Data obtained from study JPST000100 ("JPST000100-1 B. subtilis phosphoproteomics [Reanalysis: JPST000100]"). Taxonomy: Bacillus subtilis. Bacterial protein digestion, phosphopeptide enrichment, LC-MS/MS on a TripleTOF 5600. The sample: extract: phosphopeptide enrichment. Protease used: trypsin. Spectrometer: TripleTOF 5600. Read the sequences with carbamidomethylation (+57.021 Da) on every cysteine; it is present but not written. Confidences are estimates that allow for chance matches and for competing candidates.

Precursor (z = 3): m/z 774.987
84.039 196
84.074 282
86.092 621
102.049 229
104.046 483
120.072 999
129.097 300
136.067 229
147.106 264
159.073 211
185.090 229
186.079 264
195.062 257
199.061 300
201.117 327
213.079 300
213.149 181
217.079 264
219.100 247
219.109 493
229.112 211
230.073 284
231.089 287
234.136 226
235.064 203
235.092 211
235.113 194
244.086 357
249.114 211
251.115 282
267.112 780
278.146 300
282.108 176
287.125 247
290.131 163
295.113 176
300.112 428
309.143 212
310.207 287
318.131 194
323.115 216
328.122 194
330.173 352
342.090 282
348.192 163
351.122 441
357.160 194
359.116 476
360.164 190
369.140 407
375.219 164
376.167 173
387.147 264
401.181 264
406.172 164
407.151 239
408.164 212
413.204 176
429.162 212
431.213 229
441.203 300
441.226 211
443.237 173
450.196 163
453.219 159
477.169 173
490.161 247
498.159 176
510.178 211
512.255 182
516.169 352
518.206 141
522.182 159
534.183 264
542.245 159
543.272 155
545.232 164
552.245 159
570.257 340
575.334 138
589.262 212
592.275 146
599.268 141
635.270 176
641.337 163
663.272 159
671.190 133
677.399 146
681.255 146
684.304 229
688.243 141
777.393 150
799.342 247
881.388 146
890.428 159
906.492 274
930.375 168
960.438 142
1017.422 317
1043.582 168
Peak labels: a(3) = 290.131 | b(3) = 318.131 | b(4)-H2O = 387.147 | y(3) = 441.226 | b(5)-H2O = 534.183 | y(4)-H2O = 552.245 | y(4) = 570.257 | b(6)-CH4SO = 635.270 | b(6)-H2O = 681.255 | y(5) = 684.304 | y(6) = 799.342 | b(8)-H2O = 881.388 | y(7) = 930.375 | y(8) = 1017.422
Possible peptides:
- ETSSM(ox)FVTMFESMDNEYMK [0.85]
Calculated mass: 2321.9200 Da | Share of listed intensity explained: 12% | Bond coverage: 7 of 18 | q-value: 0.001 | Protein match: Phosphoenolpyruvate-protein phosphotransferase (ptsI, P08838)